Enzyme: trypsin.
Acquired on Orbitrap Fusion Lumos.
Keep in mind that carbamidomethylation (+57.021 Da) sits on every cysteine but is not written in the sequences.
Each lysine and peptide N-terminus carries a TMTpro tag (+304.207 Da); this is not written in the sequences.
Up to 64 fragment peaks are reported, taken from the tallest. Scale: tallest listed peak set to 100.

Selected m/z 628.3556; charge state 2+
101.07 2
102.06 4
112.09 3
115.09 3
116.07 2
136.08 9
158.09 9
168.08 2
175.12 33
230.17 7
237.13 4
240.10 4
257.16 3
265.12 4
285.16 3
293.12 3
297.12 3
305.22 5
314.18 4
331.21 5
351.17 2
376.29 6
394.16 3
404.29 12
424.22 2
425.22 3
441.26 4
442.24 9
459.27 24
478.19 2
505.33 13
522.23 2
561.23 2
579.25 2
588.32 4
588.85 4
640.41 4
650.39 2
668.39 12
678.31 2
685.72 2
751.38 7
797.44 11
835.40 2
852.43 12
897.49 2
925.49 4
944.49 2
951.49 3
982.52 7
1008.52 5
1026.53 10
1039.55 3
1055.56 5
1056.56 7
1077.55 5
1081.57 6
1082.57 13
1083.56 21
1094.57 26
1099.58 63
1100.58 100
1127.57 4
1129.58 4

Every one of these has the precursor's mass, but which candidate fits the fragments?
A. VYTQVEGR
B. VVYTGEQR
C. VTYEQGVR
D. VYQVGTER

C, namely VTYEQGVR.

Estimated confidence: high
Ions assigned: {"101.07": "imm(Q)", "102.06": "imm(E)", "112.09": "imm(R-NH3)", "136.08": "imm(Y)", "158.09": "y1-NH3", "175.12": "y1", "257.16": "y2-NH3", "285.16": "QGV internal", "305.22": "cleaved tag", "314.18": "y3-NH3", "331.21": "y3", "376.29": "a1", "394.16": "TYE internal", "404.29": "b1", "441.26": "y4-H2O", "442.24": "y4-NH3", "459.27": "y4", "478.19": "YEQG internal", "505.33": "b2", "522.23": "TYEQ internal", "588.32": "y5", "640.41": "a3", "650.39": "b3-H2O", "668.39": "b3", "751.38": "y6", "797.44": "b4", "835.40": "y7-NH3", "852.43": "y7", "925.49": "b5", "982.52": "b6", "1081.57": "b7"}